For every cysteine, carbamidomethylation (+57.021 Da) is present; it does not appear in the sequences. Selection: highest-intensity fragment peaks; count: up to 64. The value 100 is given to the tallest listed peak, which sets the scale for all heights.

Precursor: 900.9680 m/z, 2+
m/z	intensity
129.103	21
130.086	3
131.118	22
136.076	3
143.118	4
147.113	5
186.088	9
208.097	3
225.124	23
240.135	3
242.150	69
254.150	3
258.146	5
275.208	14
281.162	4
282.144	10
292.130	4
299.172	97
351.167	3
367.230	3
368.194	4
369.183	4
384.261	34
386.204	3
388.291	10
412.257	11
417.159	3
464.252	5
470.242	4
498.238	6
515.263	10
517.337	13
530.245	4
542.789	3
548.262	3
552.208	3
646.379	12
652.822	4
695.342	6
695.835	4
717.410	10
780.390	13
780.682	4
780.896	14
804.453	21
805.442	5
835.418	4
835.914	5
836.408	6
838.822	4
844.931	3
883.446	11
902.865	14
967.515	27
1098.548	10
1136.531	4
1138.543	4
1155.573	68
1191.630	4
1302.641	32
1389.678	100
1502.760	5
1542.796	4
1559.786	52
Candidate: LQGISFGMYSAEELKK
Match confidence: almost certain, 99%
Chemical formula: C81H129N19O25S; Bond coverage: 13 of 15; Source protein: DNA-directed RNA polymerase I subunit RPA1 (POLR1A, O95602); Position in protein: 12-27; Precursor neutral mass: 1799.921 Da
Peaks accounted for: 129.103 y1-H2O+, 130.086 y1-NH3+, 136.076 Y immonium, 147.113 y1+, 186.088 QG internal, 225.124 b2-NH3+, 240.135 GIS-H2O internal, 242.150 b2+, 258.146 GIS internal, 275.208 y2+, 281.162 b3-H2O+, 282.144 b3-NH3+, 292.130 SFG internal, 299.172 b3+, 384.261 a4+, 386.204 QGIS internal, 388.291 y3+, 412.257 b4+, 517.337 y4+, 646.379 y5+, 695.342 y12++, 717.410 y6+, 780.390 y14++, 780.896 y14++ isotope, 804.453 y7+, 835.418 y15-H2O++, 835.914 y15-NH3++, 967.515 y8+, 1098.548 y9+, 1302.641 y11+, 1389.678 y12+, 1502.760 y13+, 1559.786 y14+

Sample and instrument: Biological source: Homo sapiens. Digestion was done with trypsin. Precursors were fragmented using HCD.